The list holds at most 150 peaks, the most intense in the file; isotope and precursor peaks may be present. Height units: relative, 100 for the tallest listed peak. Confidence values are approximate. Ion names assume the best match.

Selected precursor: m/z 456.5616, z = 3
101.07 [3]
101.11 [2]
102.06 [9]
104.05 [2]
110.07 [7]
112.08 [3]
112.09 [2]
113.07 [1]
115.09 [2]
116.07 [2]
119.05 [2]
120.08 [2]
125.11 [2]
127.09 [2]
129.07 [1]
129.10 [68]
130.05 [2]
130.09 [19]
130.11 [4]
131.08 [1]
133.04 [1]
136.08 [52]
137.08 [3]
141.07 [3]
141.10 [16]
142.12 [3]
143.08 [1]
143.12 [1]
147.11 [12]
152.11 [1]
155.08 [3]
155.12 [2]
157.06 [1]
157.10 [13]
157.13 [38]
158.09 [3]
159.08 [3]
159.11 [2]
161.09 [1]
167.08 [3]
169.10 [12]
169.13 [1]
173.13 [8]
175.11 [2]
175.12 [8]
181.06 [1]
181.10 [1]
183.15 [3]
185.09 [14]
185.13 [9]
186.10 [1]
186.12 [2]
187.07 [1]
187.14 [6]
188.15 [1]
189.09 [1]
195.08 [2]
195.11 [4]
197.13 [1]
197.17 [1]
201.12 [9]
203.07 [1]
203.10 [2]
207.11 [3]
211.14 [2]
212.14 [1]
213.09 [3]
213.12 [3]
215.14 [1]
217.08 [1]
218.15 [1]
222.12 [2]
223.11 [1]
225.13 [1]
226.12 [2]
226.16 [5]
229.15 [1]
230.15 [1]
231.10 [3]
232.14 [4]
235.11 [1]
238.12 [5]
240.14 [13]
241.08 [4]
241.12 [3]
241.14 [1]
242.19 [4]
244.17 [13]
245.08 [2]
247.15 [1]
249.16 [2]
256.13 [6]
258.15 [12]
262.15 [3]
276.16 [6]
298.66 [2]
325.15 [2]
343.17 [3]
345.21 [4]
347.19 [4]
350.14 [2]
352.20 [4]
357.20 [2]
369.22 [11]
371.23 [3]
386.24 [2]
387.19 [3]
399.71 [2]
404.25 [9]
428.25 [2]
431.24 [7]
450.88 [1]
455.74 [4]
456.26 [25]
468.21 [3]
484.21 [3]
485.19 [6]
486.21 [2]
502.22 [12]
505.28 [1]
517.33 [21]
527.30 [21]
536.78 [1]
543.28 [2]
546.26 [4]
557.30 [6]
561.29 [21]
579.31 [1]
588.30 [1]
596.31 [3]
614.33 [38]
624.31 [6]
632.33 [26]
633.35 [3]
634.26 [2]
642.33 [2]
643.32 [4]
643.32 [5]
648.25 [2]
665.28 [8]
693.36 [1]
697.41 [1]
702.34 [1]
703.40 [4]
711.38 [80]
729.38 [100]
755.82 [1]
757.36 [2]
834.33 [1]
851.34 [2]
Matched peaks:
  147.11 y1
  276.16 y2
  404.25 y3
  517.33 y4
  703.40 y6
  352.20 y6 2+
  258.15 b2
  387.19 b3
  502.22 b4
  665.28 b5
  851.34 b7
  129.10 y1-H2O
  130.09 y1-NH3
  386.24 y3-H2O
  240.14 b2-H2O
  241.12 b2-NH3
  185.09 b3-H2O 2+
  484.21 b4-H2O
  485.19 b4-NH3
  648.25 b5-NH3
  101.11 a1
  230.15 a2
  450.88 precursor-NH3 3+
  350.14 int DYA
  371.23 int LKE
  428.25 int ADLK
  102.06 immonium E
  136.08 immonium Y
  130.11 y1-H2O isotope
  137.08 immonium Y isotope
  241.14 b2-H2O isotope
Top candidate: KEEDYADLKEK
Certainty: very high, 99%
Chemical formula: C59H94N14O23
Calculated mass: 1366.6616 Da
Precursor error: +1.0 ppm
Matched intensity: 31%
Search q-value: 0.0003
Taxon: Homo sapiens
Neutral mass: 1366.663 Da
Stretches of unproven order: K1-E2, A6-D7

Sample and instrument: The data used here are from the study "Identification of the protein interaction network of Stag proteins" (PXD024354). The sample material stems from Homo sapiens. The sample: strain: HCT116 RAD21-mAID-mClover OsTIR1; material: chromatin-bound protein immunoprecipitate. The digest was prepared with trypsin. The instrument was Q Exactive. The software merged each recognised isotope cluster into one peak at charge 1.